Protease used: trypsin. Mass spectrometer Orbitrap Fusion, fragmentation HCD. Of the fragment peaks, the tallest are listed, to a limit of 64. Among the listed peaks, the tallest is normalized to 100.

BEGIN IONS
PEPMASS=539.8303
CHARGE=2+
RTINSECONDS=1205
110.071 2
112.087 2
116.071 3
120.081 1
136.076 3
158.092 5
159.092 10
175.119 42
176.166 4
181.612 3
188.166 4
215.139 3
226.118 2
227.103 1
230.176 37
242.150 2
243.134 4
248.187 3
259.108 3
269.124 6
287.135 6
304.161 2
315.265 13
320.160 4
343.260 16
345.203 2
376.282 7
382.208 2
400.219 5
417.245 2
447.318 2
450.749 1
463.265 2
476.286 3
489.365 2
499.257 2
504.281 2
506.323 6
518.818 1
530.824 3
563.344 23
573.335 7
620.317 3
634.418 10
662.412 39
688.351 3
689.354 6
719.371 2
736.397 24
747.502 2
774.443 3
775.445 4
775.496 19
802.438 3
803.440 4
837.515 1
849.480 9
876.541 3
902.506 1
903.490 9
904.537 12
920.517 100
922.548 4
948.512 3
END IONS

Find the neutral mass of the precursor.
1077.646 Da; that is (m/z − 1.00728) times 2.

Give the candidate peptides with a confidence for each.
[TMT6plex]-IYGVLER
Confidence: 0.99
Lower-ranked matches: n/a

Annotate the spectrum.
* 175.119 = y1
* 304.161 = y2
* 417.245 = y3
* 573.335 = y5
* 736.397 = y6
* 343.260 = b1
* 506.323 = b2
* 563.344 = b3
* 662.412 = b4
* 775.496 = b5
* 904.537 = b6
* 158.092 = y1-NH3
* 287.135 = y2-NH3
* 400.219 = y3-NH3
* 719.371 = y6-NH3
* 315.265 = a1
* 634.418 = a4
* 747.502 = a5
* 876.541 = a6
* 530.824 = precursor-H2O²⁺
* 215.139 = internal-LE-CO
* 243.134 = internal-LE
* 320.160 = internal-YGV
* 112.087 = R-NH3 immonium
* 136.076 = Y immonium

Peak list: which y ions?
y1, y2, y3, y5 and y6.

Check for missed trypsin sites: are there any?
None.

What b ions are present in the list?
b1, b2, b3, b4, b5 and b6.